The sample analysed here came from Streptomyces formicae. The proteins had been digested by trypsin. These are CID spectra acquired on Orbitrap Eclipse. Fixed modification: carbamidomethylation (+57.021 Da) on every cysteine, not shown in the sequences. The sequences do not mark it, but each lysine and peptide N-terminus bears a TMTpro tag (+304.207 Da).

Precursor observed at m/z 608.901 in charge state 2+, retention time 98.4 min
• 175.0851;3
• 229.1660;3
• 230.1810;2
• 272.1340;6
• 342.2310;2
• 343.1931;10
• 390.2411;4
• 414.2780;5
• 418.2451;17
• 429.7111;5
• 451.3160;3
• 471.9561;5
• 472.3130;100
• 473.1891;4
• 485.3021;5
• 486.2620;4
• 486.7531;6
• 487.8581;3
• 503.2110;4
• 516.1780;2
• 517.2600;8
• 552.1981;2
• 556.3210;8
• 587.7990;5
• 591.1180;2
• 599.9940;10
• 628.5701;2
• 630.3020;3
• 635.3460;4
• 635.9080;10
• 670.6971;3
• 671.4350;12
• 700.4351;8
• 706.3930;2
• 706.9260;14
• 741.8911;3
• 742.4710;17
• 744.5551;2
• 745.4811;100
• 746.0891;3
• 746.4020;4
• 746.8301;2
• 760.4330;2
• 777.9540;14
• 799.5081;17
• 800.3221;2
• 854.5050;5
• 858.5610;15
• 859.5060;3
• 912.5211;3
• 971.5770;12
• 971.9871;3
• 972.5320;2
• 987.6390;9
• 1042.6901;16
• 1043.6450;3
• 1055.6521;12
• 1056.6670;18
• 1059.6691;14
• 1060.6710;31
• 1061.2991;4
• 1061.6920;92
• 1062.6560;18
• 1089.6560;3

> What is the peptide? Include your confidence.
LVLDLLAR (very strong)

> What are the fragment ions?
700.4351	y6
799.5081	y7
745.4811	b4
858.5610	b5
1042.6901	b7